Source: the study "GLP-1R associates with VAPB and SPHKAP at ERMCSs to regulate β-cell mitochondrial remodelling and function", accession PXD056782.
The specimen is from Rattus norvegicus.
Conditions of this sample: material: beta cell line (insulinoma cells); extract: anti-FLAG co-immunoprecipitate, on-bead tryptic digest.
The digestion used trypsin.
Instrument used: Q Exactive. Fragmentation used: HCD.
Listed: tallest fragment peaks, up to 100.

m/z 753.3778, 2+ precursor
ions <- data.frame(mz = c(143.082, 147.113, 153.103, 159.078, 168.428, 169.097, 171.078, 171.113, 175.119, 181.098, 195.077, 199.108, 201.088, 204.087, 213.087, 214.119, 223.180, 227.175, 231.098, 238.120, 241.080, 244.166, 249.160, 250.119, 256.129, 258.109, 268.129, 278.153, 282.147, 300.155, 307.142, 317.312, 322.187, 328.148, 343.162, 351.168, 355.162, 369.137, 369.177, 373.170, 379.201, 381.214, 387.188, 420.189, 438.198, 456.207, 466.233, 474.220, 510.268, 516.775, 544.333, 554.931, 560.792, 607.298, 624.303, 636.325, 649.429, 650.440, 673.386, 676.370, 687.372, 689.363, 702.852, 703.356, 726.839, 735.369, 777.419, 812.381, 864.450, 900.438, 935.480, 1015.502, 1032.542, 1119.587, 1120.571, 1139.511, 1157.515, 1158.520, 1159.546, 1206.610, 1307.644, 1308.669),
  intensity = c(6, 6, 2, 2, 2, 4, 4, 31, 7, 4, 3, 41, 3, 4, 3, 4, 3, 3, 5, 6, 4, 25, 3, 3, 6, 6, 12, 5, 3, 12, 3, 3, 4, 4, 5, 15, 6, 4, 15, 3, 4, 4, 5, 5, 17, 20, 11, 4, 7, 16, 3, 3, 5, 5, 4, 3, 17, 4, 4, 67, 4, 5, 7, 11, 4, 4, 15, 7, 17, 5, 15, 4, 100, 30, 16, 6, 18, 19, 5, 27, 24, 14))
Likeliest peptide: TPTSSPASTPLSTMK 99%
Modifications: none
Monoisotopic mass: 1504.7443 Da
Bonds covered: 13 of 14
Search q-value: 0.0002
Protein: Ribosomal RNA processing 1B (Rrp1b, A0ABK0LB97)
Interpreted peaks: y1 (147.113); int(AS) (159.078); int(PA) (169.097); a2 (171.113); b2-H2O (181.098); b2 (199.108); int(SPA-H2O) (238.120); int(SPA) (256.129); y2 (278.153); b3-H2O (282.147); b3 (300.155); int(SSPA) (343.162); b4-H2O (369.177); int(PTSS) (373.170); y3 (379.201); b4 (387.188); b5-H2O (456.207); y4 (466.233); b5 (474.220); y10++ (516.775); b7-H2O (624.303); y6 (676.370); y14++ (702.852); y14++ M+1 (703.356); y7 (777.419); b9-H2O (812.381); y8 (864.450); y9 (935.480); y10-NH3 (1015.502); y10 (1032.542); y12 (1206.610); y13 (1307.644)